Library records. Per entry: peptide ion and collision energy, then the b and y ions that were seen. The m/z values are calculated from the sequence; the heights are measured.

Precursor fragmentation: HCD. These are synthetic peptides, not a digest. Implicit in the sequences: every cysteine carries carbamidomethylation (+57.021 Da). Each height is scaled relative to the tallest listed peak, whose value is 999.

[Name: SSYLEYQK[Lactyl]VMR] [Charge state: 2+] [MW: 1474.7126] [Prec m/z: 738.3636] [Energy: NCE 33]
175.071(44) = b2; 175.119(178) = y1; 306.159(136) = y2; 338.135(203) = b3; 405.228(113) = y3; 448.737(14) = y6 2+; 451.219(44) = b4; 536.253(6) = b8 2+; 580.261(28) = b5; 605.344(196) = y4;
733.403(311) = y5; 743.325(9) = b6; 896.466(800) = y6; 1025.508(999) = y7; 1071.499(7) = b8; 1138.593(471) = y8; 1301.656(95) = y9

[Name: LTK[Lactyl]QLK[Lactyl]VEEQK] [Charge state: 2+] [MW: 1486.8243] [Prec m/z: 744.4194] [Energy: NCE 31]
147.113(999) = y1; 215.139(404) = b2; 275.171(394) = y2; 404.214(192) = y3; 415.255(175) = b3; 533.257(544) = y4; 543.314(314) = b4; 607.337(48) = b9 2+; 632.325(657) = y5; 637.354(199) = y9 2+;
656.398(88) = b5; 671.367(23) = b10 2+; 687.877(76) = y10 2+; 832.441(886) = y6; 856.514(77) = b6; 945.525(995) = y7; 955.582(18) = b7; 1073.584(706) = y8; 1084.625(12) = b8; 1213.667(24) = b9;
1273.700(324) = y9; 1374.747(80) = y10

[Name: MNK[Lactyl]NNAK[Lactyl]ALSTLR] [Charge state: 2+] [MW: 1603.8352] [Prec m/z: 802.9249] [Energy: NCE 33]
175.119(331) = y1; 246.091(118) = b2; 288.203(124) = y2; 389.251(166) = y3; 446.207(395) = b3; 476.283(525) = y4; 560.250(64) = b4; 589.367(393) = y5; 660.404(833) = y6; 674.293(25) = b5;
745.330(71) = b6; 860.520(734) = y7; 931.557(564) = y8; 945.446(39) = b7; 1045.600(621) = y9; 1159.643(999) = y10; 1359.759(255) = y11; 1473.802(53) = y12

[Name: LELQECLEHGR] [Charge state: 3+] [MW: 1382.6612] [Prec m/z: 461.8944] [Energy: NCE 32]
175.119(582) = y1; 185.103(88) = y3 2+; 232.140(396) = y2; 243.134(999) = b2; 356.218(38) = b3; 369.199(546) = y3; 386.182(132) = y6 2+; 450.703(225) = y7 2+; 484.277(24) = b4; 498.242(412) = y4;
514.733(228) = y8 2+; 571.275(470) = y9 2+; 611.326(358) = y5; 613.319(41) = b5; 635.796(190) = y10 2+; 771.357(365) = y6; 773.350(62) = b6; 900.399(818) = y7; 1028.458(150) = y8

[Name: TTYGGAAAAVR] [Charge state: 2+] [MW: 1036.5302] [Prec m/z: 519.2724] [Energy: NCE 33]
175.119(88) = y1; 203.103(203) = b2; 274.187(14) = y2; 345.224(42) = y3; 416.262(102) = y4; 418.225(22) = y9 2+; 423.187(7) = b4; 487.299(213) = y5; 558.336(88) = y6; 615.357(326) = y7;
672.379(999) = y8; 835.442(895) = y9; 936.490(28) = y10

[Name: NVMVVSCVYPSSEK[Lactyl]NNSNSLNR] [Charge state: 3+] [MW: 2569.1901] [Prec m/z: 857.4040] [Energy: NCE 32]
145.085(65) = y2 2+; 175.119(537) = y1; 214.119(770) = b2; 289.162(311) = y2; 345.159(839) = b3; 402.246(154) = y3; 444.228(999) = b4; 489.278(385) = y4; 543.296(306) = b5; 559.781(51) = y9 2+;
603.321(278) = y5; 624.302(61) = y10 2+; 630.328(155) = b6; 690.353(325) = y6; 711.334(12) = y12 2+; 759.861(694) = y13 2+; 804.396(266) = y7; 841.392(420) = y14 2+; 918.439(412) = y8; 1063.992(12) = y18 2+;
1118.555(176) = y9; 1149.543(18) = b10; 1247.597(47) = y10; 1323.607(6) = b12; 1334.630(147) = y11; 1421.661(116) = y12; 1518.714(372) = y13; 1681.778(163) = y14; 1766.809(21) = b15

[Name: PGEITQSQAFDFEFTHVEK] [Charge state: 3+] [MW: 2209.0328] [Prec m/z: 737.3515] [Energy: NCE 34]
147.113(349) = y1; 155.081(913) = b2; 276.155(176) = y2; 284.124(999) = b3; 375.224(204) = y3; 397.208(722) = b4; 498.256(253) = b5; 512.283(530) = y4; 613.330(343) = y5; 626.314(386) = b6;
713.346(149) = b7; 760.399(609) = y6; 841.405(224) = b8; 889.441(399) = y7; 912.442(252) = b9; 1036.510(475) = y8; 1151.537(672) = y9; 1174.537(193) = b11; 1298.605(377) = y10; 1369.642(335) = y11;
1584.733(98) = y13

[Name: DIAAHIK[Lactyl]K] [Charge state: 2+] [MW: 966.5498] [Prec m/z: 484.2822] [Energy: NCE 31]
147.113(232) = y1; 229.118(822) = b2; 299.190(271) = y4 2+; 300.155(316) = b3; 311.171(10) = b6 2+; 334.708(177) = y5 2+; 347.229(439) = y2; 370.227(638) = y6 2+; 426.769(144) = y7 2+; 460.313(304) = y3;
508.251(92) = b5; 597.372(421) = y4; 621.336(65) = b6; 668.409(419) = y5; 739.446(999) = y6; 821.452(82) = b7; 852.530(7) = y7